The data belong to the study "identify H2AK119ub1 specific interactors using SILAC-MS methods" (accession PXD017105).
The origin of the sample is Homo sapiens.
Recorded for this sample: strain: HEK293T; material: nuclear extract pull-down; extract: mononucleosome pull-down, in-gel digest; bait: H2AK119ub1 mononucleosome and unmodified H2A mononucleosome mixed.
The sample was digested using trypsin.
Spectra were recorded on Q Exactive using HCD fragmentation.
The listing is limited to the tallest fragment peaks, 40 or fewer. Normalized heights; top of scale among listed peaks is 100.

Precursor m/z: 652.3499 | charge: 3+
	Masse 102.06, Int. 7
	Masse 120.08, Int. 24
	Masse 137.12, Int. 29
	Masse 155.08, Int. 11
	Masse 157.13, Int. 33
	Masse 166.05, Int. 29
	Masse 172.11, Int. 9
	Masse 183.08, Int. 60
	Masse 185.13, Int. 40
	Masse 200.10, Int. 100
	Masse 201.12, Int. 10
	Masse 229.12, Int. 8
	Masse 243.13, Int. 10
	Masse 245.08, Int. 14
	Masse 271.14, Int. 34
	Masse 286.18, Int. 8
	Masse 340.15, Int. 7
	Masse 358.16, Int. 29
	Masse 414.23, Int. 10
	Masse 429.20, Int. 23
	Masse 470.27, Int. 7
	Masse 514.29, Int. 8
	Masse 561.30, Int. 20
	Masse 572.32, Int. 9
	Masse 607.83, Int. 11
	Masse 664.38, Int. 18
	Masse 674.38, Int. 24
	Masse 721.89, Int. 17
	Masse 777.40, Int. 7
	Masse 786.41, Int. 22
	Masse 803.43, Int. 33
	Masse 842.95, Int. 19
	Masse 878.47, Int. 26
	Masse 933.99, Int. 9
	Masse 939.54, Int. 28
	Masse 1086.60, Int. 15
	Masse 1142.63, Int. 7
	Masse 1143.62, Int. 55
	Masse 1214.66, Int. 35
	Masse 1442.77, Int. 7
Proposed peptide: AQALEDLAGFK(+8.01)ELFQTR(+10.01) (confidence 99%)
PTMs: a heavy SILAC label on K11 and a heavy SILAC label on R17; Elemental formula: C75[13C]12H137N17[15N]6O27; Theoretical neutral mass: 1954.0279 Da; Error: -0.0 ppm; Explained intensity: 87%; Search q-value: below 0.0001; From protein: Proliferation marker protein Ki-67 (MKI67, P46013); Location: 1582-1598; Taxon: Homo sapiens; Precursor neutral mass: 1954.028 Da
Ions assigned:
	Masse 102.06, Int. 7 E immonium
	Masse 120.08, Int. 24 F immonium
	Masse 137.12, Int. 29 unknown
	Masse 155.08, Int. 11 unknown
	Masse 157.13, Int. 33 unknown
	Masse 166.05, Int. 29 unknown
	Masse 172.11, Int. 9 a2
	Masse 183.08, Int. 60 b2-NH3
	Masse 185.13, Int. 40 y1
	Masse 200.10, Int. 100 b2
	Masse 201.12, Int. 10 internal-DL-CO
	Masse 229.12, Int. 8 internal-DL
	Masse 243.13, Int. 10 internal-LE
	Masse 245.08, Int. 14 internal-ED
	Masse 271.14, Int. 34 b3
	Masse 286.18, Int. 8 y2
	Masse 340.15, Int. 7 internal-LED-H2O
	Masse 358.16, Int. 29 internal-LED
	Masse 414.23, Int. 10 y3
	Masse 429.20, Int. 23 internal-ALED
	Masse 470.27, Int. 7 y7++
	Masse 514.29, Int. 8 unknown
	Masse 561.30, Int. 20 y4
	Masse 572.32, Int. 9 y9++
	Masse 607.83, Int. 11 y10++
	Masse 664.38, Int. 18 y11++
	Masse 674.38, Int. 24 y5
	Masse 721.89, Int. 17 y12++
	Masse 777.40, Int. 7 y13-H2O++
	Masse 786.41, Int. 22 y13++
	Masse 803.43, Int. 33 y6
	Masse 842.95, Int. 19 y14++
	Masse 878.47, Int. 26 y15++
	Masse 933.99, Int. 9 y16-NH3++
	Masse 939.54, Int. 28 y7
	Masse 1086.60, Int. 15 y8
	Masse 1142.63, Int. 7 unknown
	Masse 1143.62, Int. 55 y9
	Masse 1214.66, Int. 35 y10
	Masse 1442.77, Int. 7 y12